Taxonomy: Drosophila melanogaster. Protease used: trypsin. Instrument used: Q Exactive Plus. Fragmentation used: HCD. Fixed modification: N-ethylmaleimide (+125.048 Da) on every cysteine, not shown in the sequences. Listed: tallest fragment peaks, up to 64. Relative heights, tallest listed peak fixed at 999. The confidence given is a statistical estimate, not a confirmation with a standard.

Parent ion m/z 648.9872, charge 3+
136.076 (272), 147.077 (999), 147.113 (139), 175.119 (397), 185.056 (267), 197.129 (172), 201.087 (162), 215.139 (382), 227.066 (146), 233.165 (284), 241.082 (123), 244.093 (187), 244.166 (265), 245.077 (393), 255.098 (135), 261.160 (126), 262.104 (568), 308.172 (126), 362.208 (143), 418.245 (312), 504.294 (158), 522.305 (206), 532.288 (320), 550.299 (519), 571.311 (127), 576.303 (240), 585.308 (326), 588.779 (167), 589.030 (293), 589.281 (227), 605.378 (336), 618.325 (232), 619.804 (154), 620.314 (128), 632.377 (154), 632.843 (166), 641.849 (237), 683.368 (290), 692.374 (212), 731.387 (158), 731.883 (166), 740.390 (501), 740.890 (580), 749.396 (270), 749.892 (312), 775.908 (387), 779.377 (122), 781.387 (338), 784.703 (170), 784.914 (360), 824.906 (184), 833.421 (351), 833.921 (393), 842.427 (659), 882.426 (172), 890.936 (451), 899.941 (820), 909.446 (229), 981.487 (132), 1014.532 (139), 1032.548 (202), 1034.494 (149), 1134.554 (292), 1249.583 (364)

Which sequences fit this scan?
ELGLHPSANLHLTNADDQ
How sure: 99%

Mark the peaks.
y1	147.077
b17++	899.941
b16++	842.427
b14-H2O++ 13C	740.890
y2	262.104
b5	550.299
b14-H2O++	740.390
b17-H2O++	890.936
y2-NH3	245.077
b16-NH3++	833.921
b15-H2O++	775.908
a2	215.139
b15++	784.914
b16-H2O++	833.421
b11++	585.308
b5-H2O	532.288
b14++ 13C	749.892
b13-H2O++	683.368
b14++	749.396
b11-H2O++	576.303
b12++	641.849
b13++	692.374
a5	522.305
b10	1032.548
y2-H2O	244.093
b12-H2O++	632.843
b10-H2O	1014.532
internal PSANLH	620.314
internal GLH	308.172

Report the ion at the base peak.
Ion y1 is the peak at m/z 147.077: the last residue (Q), charge 1+.

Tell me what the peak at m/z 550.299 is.
You are looking at b5 at m/z 550.299, which corresponds to the first 5 residues (ELGLH), charge 1+.

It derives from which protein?
UBX domain-containing protein 7 (CG8892-RC, C8VV52), residues 479 to 496 (shared; other genes: 1).

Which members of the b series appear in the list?
b5, b10, b11, b12, b13, b14, b15, b16 and b17.